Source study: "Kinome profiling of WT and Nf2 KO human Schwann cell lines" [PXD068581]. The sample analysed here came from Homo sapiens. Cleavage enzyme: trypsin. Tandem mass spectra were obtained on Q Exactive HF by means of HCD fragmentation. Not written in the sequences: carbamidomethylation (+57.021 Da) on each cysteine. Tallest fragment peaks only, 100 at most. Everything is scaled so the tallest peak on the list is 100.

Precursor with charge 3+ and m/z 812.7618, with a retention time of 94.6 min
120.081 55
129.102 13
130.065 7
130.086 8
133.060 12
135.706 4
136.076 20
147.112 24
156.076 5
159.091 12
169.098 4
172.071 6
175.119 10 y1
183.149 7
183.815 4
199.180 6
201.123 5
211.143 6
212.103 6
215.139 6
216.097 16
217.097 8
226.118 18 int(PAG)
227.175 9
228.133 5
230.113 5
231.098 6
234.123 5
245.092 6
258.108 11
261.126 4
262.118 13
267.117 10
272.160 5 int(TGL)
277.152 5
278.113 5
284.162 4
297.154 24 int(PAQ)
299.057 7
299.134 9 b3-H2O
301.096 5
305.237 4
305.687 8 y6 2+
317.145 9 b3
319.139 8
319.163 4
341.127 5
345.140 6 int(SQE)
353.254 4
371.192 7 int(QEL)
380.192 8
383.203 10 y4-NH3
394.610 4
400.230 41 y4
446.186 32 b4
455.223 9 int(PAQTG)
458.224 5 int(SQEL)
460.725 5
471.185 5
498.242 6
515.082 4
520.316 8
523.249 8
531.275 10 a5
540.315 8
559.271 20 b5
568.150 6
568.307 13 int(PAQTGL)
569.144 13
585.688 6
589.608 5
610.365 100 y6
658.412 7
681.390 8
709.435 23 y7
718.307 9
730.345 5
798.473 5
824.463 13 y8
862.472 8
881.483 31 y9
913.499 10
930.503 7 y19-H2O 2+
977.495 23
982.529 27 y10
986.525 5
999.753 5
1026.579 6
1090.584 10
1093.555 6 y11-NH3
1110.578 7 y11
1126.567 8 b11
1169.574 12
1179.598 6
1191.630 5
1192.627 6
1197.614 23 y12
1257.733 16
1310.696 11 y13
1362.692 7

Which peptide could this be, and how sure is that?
{"TSQELPAQTGLLSQTGDVPLPAGR": "confident"}

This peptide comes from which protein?
Uncharacterized protein FLJ45252 (Q6ZSR9), residues 185 to 208.

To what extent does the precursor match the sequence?
The expected m/z is 812.7625, making the error -0.8 ppm.

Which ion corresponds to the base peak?
The peak at m/z 610.365 comes from y6, that is, the last 6 residues (PLPAGR), charge 1+.

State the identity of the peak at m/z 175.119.
Identity of m/z 175.119: y1 - the last residue (R), charge 1+.